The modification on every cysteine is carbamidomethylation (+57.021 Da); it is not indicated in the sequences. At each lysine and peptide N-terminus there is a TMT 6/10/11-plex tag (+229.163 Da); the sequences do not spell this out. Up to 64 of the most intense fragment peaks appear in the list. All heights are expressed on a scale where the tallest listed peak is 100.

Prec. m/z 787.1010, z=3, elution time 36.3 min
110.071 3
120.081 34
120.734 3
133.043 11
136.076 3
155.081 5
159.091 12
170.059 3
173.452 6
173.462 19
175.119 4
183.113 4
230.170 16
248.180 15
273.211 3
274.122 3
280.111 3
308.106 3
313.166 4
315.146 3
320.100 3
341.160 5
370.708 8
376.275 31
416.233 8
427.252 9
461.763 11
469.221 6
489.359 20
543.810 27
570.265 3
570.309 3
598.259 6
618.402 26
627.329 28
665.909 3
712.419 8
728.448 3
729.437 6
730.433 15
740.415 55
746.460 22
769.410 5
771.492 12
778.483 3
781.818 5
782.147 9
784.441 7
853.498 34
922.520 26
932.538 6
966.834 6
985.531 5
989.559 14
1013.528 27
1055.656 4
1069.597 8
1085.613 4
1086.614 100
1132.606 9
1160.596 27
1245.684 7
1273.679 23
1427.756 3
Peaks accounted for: 376.275: y_1 +K, 489.359: y_2 +I, 618.402: y_3 +E, 746.460: y_4 +Q, 932.538: y_5 +W, 989.559: y_6 +G, 1086.614: y_7 +P, 543.810: y_7^2, 416.233: b_2 +GE, 570.309: b_4 +PG, 627.329: b_5 +G, 740.415: b_6 +I, 853.498: b_7 +L, 1013.528: b_8 +C, 1160.596: b_9 +F, 1273.679: b_10 +L, 1427.756: b_12 +PG, 728.448: y_4-H2O, 729.437: y_4-NH3, 1069.597: y_7-NH3, 712.419: a_6, 985.531: a_8, 1132.606: a_9, 1245.684: a_10, 155.081: int. PG, 274.122: int. LC, 280.111: int. CF-CO, 308.106: int. CF, 315.146: int. WQ, 341.160: int. PGW, 469.221: int. PGWQ, 598.259: int. PGWQE, 120.081: immonium F, 133.043: immonium C(cam), 159.091: immonium W, 230.170: tag ion
Proposed peptides:
- GEPGGILCFLPGWQEIK (high)
PTMs: only the fixed ones | Chemical formula: C104[13C]8H173N23[15N]2O28S | Intensity explained: 75% | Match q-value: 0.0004 | Protein: ATP-dependent RNA helicase DHX30 (DHX30, Q7L2E3)

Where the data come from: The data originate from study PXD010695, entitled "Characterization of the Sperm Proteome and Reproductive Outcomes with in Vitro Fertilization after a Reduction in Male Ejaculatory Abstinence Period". The sample material stems from Homo sapiens. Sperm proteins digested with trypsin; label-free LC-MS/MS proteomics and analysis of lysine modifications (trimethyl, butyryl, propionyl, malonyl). Conditions of this sample: material: sperm from semen; clinical group: normal. Protease used: trypsin. MS instrument: Orbitrap Fusion | fragmentation: HCD.